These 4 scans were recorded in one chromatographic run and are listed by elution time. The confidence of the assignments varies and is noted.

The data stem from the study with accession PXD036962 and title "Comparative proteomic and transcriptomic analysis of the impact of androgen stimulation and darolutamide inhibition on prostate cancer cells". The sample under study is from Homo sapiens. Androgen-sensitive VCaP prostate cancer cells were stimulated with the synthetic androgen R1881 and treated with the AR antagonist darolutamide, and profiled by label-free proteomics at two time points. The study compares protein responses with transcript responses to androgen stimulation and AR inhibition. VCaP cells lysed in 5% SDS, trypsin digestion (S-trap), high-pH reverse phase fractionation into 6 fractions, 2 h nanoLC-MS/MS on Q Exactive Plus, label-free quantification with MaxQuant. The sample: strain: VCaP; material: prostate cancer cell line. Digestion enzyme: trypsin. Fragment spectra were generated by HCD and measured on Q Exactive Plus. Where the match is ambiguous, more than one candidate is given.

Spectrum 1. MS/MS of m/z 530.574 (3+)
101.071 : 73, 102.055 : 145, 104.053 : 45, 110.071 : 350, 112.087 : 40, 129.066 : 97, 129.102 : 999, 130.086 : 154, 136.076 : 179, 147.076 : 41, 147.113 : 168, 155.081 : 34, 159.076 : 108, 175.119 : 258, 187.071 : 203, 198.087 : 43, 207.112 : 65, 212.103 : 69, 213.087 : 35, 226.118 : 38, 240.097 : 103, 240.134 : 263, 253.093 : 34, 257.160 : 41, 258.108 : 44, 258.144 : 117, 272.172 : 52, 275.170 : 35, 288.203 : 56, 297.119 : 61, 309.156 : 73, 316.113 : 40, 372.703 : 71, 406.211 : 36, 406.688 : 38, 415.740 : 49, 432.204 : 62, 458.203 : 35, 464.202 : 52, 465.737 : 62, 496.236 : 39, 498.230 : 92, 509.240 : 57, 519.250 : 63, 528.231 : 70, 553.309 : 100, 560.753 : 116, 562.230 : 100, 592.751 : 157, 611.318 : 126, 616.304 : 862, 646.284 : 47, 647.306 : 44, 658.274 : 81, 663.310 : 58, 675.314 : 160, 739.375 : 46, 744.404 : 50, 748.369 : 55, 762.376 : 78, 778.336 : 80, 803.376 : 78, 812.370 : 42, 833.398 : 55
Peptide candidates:
1. RM(ox)EELHN(deam)QEMQK: 99%
Modifications: oxidation on M2 and deamidation on N7; Species: Homo sapiens
Peak labels: 101.07 immonium Q, 102.06 immonium E, 104.05 immonium M, 110.07 immonium H, 112.09 immonium R-NH3, 129.10 y1-H2O, 130.09 y1-NH3, 147.11 y1, 257.16 y2-H2O, 258.14 y2-NH3, 275.17 y2, 406.21 y3, 406.69 b6++, 458.20 y7++, 464.20 b7++, 498.23 b4-CH4SO, 509.24 precursor-CH4SO+++, 528.23 b8++, 562.23 b4, 592.75 b9++, 646.28 y5-NH3, 658.27 b10++, 663.31 y5, 675.31 b5, 748.37 b6-CH4SO, 778.34 y6, 812.37 b6

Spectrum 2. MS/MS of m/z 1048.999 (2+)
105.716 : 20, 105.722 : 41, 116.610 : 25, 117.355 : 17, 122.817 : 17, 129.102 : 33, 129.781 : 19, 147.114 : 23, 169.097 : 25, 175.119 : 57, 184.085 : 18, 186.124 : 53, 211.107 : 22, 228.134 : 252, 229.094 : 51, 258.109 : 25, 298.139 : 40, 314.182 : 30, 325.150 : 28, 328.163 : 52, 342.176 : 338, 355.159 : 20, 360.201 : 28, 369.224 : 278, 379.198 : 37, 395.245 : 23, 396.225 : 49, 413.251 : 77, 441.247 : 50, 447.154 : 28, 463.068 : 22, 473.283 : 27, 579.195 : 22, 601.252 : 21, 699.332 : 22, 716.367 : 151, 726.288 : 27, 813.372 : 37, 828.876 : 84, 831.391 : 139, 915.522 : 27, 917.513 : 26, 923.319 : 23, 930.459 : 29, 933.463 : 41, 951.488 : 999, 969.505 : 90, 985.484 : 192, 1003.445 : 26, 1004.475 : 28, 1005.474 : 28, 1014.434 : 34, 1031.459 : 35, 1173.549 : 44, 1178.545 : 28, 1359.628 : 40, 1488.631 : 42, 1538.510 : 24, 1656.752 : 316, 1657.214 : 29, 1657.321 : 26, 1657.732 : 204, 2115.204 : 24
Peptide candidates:
1. INNVPAEGENEVN(deam)NELANR: 98%
Modifications: deamidation on N13; Species: Homo sapiens
Peak labels: 175.12 y1, 211.11 b2-NH3, 228.13 b2, 258.11 AEG internal, 298.14 PAE internal, 314.18 a3, 325.15 b3-NH3, 328.16 NNV internal, 342.18 b3, 355.16 PAEG internal, 360.20 y3, 413.25 a4, 441.25 b4, 473.28 y4, 699.33 y6-NH3, 716.37 y6, 813.37 y7-H2O, 828.88 y15++, 831.39 y7, 930.46 y8, 1173.55 y10, 1359.63 y12, 1488.63 y13, 1656.75 y15

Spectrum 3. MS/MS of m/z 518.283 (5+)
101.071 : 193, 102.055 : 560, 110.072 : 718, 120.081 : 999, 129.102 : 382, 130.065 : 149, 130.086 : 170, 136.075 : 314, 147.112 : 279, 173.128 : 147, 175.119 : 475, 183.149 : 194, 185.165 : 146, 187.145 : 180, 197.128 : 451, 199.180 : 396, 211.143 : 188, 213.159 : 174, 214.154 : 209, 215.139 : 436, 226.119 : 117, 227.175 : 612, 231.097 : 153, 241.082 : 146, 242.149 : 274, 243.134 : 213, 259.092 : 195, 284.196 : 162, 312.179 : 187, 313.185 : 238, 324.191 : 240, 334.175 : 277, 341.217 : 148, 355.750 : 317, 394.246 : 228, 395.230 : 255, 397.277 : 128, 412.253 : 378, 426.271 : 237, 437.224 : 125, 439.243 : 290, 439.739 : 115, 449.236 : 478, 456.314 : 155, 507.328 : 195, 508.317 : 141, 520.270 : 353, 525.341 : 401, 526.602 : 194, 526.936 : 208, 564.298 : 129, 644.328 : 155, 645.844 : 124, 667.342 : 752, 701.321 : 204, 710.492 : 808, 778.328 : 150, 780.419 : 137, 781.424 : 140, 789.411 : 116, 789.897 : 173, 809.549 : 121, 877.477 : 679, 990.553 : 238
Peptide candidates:
1. QLVALLEELSAEHYLPIFAHHR at M+1: 99%
Modifications: none; Species: Homo sapiens
Peak labels: 101.07 a1, 102.06 immonium E, 110.07 immonium H, 120.08 immonium F, 136.08 immonium Y, 175.12 y1, 183.15 LP-CO internal, 185.17 LV-CO internal, 199.18 LL-CO internal, 211.14 LP internal, 213.16 LV internal, 214.15 a2, 215.14 LE-CO internal, 227.18 LL internal, 231.10 EE-CO internal, 241.08 EE-H2O internal, 242.15 b2, 243.13 LE internal, 259.09 EE internal, 284.20 LVA internal, 312.18 y2, 324.19 b3-NH3, 334.18 y5++, 341.22 b3, 394.25 b4-H2O, 395.23 b4-NH3, 412.25 b4, 439.24 y7++, 449.24 y3, 507.33 b5-H2O, 508.32 b5-NH3, 520.27 y4, 525.34 b5, 526.60 y13+++, 526.94 y13+++ isotope, 564.30 y14+++, 645.84 y10++, 667.34 y5, 780.42 y6, 781.42 y6 isotope, 789.41 y13++, 877.48 y7, 990.55 y8

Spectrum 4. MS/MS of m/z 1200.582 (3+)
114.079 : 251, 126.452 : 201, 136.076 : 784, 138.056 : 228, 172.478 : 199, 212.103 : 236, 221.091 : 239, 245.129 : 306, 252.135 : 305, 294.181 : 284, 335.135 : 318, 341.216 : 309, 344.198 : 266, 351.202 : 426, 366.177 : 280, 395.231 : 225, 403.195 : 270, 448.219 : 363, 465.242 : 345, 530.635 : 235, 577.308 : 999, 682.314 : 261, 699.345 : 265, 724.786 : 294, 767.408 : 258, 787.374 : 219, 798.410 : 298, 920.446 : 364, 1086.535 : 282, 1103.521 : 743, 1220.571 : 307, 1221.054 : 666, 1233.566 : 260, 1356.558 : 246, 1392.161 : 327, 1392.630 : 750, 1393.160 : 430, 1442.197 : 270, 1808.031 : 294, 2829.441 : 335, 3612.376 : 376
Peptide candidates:
1. IGYNPATVPFVPISGWHGDNMLEPSPN(deam)MPWFK: 50%
2. IGYNPATVPFVPISGWHGDN(deam)MLEPSPNMPWFK: 15%
3. something unlisted: 35%
The site of the modification is ambiguous.
Peak labels for the first candidate: 136.08 immonium Y, 294.18 y2, 335.14 GYN internal, 344.20 VPF internal, 448.22 b4, 577.31 y4, 699.35 b7-H2O, 787.37 y13-H2O++, 798.41 b8-H2O, 920.45 y7, 1221.05 y21++, 1233.57 y10, 1392.63 y24++, 1442.20 y25++